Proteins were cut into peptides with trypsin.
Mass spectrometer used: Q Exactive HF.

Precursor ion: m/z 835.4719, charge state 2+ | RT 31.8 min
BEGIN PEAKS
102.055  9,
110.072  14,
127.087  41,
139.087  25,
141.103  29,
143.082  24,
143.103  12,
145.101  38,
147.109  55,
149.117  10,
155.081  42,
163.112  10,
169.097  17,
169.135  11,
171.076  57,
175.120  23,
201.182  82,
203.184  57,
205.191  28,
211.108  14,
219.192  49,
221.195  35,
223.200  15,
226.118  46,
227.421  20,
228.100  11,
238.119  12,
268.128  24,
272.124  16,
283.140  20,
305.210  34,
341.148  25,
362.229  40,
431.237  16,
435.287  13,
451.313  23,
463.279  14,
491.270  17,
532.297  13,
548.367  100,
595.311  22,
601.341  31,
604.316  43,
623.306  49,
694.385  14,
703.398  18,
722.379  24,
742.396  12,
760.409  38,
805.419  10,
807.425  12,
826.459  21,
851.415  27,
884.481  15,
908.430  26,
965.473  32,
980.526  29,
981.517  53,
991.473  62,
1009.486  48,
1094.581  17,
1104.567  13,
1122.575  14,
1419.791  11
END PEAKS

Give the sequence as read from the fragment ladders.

The uncharged mass of the precursor at m/z 835.4719 (2+) is 1668.929 Da.

In the b series, reading runs from the N-terminus and begins at a proton (1.007):
b1 362.229: +361.222 = G with the terminal +304.21
b2 463.279: +101.050 = T
b3 623.306: +160.027 = C(+57.02)
b4 722.379: +99.073 = V
b5 851.415: +129.036 = E
b6 908.430: +57.015 = G
b7 1009.486: +101.056 = T
b8 1122.575: +113.089 = L/I
Last b -> MH+ - H2O (whole peptide): 529.35 = a gap consistent with K(+304.21) + P

Putting the steps together: [iTRAQ8plex]-GTC[Carbamidomethyl]VEGTL[529.35]. This is not a full sequence. L = Leu or Ile.

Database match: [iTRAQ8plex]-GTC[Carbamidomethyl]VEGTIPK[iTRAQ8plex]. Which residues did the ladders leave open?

- PK[iTRAQ8plex]: calculated 529.353, observed 529.35
Total: 1668.933 Da calculated, 1668.929 Da from the precursor.

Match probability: 99%
Fragment matches: 102.06 (immonium E), 305.21 (intact tag), 362.23 (b1), 435.29 (a2), 451.31 (y1), 463.28 (b2), 548.37 (y2), 595.31 (a3), 623.31 (b3), 694.39 (a4), 722.38 (b4), 826.46 (p-H2O²⁺), 851.42 (b5), 908.43 (b6), 991.47 (b7-H2O), 1009.49 (b7), 1104.57 (b8-H2O), 1122.58 (b8)